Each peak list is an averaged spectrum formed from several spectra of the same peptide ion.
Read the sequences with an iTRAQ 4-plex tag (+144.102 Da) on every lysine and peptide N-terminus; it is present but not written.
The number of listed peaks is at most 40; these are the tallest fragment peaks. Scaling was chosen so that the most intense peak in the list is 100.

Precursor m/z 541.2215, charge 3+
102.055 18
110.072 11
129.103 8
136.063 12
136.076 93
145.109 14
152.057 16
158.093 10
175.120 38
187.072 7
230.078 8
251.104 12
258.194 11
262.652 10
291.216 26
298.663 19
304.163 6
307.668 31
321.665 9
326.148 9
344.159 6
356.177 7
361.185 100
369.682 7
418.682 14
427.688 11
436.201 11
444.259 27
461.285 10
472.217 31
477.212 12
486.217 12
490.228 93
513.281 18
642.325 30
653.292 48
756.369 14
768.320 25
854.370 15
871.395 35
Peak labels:
175.12: y1
304.16: y2
361.19: y3
490.23: y4
653.29: y5
768.32: y6
258.19: b1
444.26: b3
158.09: y1-NH3
344.16: y3-NH3
472.22: y4-H2O
513.28: b4-H3PO4
642.33: b5-H3PO4
756.37: b6-H3PO4
871.40: b7-H3PO4
187.07: int. GE
230.08: int. ND
102.06: immonium E
136.08: immonium Y
145.11: tag ion
Sequence: IGES(ph)ENDYEGER [0.99]
Elemental formula: C60[13C]3H97N17[15N]O30P; Matched intensity: 71%; Backbone bonds with an ion: 8 of 11

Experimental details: Organism of origin: Plasmodium falciparum. Fragmentation was carried out by HCD.